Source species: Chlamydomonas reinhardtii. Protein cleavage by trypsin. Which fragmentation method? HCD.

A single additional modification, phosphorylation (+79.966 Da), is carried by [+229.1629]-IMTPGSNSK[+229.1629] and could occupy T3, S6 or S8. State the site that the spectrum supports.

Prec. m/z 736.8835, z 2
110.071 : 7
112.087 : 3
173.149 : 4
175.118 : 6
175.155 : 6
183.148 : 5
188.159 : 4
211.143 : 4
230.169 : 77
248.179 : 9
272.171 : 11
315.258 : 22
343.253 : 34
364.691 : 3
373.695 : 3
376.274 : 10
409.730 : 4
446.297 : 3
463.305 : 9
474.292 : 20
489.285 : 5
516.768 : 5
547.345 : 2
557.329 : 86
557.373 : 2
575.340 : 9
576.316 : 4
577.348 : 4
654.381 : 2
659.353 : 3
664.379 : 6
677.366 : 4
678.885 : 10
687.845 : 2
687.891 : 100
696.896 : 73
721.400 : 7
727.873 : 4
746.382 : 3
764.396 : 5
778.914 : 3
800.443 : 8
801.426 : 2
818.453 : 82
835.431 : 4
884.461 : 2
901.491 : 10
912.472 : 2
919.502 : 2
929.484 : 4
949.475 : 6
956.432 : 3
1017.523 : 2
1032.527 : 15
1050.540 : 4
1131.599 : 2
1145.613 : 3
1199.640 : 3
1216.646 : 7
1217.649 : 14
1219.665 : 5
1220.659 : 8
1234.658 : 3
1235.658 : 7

The modification must be on T3, not on S6, to fit y4 at 664.379, y5 at 721.400 and y6 at 818.453. Compatible with y2 at 463.305, y5 at 721.400 and y6 at 818.453: T3. Not compatible: S8. The modification is placed on T3, which gives [+229.1629]-IMT[+79.9663]PGSNSK[+229.1629].

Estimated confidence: 99%
Fragment annotation: precursor-H3PO4(2+) 687.891, b3-H3PO4 557.329, y6 818.453, tag ion 230.169, b1 343.253, a1 315.258, b2 474.292, y8-H3PO4 1032.527, y1 376.274, y7-H3PO4 901.491, y2 463.305, y6-H2O 800.443, y5 721.400, y4 664.379, y8-H3PO4(2+) 516.768, y3 577.348, precursor-H2O(2+) 727.873, y6(2+) 409.730, a2 446.297, b7-H3PO4 912.472, y6-NH3 801.426, b4-H3PO4 654.381